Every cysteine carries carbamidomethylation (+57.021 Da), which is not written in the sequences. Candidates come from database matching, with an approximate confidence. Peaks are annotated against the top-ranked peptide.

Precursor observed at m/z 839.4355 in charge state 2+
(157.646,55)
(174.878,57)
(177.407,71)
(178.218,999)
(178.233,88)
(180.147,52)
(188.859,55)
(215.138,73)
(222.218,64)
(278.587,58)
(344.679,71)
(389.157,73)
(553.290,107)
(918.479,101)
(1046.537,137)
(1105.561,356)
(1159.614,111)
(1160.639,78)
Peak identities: 215.138 is a2; 918.479 is y6; 1046.537 is y7; 1159.614 is y8
Best hit: LEEFLQK(gg)EVCLR
Match probability: 0.90
Not ruled out: none in contention
Chemical formula: C73H120N20O23S
Error: +0.5 ppm
Intensity explained: 16%
From protein: NEDD4-binding protein 1 (N4BP1, O75113)
Protein's organism: Homo sapiens
Residues whose order the peaks leave open: L1-F4, K7-R12

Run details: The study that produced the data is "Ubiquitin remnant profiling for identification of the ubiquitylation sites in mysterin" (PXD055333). Sample organism: Homo sapiens. Experimental condition: strain: HEK293T; material: cells; extract: K-ε-GG ubiquitin remnant peptide enrichment. Digest: trypsin. Mass spectrometer Orbitrap Fusion Lumos, fragmentation HCD.